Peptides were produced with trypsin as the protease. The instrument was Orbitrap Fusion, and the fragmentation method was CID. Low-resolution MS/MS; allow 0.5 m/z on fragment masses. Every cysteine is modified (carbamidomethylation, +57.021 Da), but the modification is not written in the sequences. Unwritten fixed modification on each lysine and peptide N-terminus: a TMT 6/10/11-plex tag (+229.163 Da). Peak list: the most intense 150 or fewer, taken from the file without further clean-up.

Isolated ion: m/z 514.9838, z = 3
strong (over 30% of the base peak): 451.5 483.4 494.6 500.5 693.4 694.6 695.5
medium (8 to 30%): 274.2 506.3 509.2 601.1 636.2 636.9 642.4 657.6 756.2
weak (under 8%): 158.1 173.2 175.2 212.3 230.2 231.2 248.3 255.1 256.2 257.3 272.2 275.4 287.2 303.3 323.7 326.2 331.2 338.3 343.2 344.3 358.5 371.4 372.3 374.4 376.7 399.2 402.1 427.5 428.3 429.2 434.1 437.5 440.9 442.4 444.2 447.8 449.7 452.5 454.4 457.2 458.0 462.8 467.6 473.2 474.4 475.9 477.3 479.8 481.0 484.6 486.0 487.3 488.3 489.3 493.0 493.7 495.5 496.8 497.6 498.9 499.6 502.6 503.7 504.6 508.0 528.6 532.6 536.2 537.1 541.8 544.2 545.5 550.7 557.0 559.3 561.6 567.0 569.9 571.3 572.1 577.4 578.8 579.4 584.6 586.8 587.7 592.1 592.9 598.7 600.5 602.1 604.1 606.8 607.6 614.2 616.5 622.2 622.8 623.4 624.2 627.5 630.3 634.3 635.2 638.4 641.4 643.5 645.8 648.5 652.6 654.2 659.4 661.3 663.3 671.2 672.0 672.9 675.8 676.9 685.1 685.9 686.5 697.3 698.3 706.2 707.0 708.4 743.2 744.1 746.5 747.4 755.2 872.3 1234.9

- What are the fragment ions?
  {"175.2": "y1", "272.2": "y2", "642.4": "y6", "500.5": "y7++", "331.2": "b1", "473.2": "b3", "451.5": "b5++", "601.1": "b8++", "636.2": "b9++", "685.1": "b10++", "158.1": "y1-NH3", "255.1": "y2-NH3", "509.2": "parent-H2O+++", "643.5": "y6 iso1"}

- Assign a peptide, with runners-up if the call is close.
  {"TAAAKPTTAPR": "99%"}

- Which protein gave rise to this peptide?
  CDT1 Geminin-binding domain-containing protein (PAPYR_1409, A0ABQ8USV4), residues 5 to 15.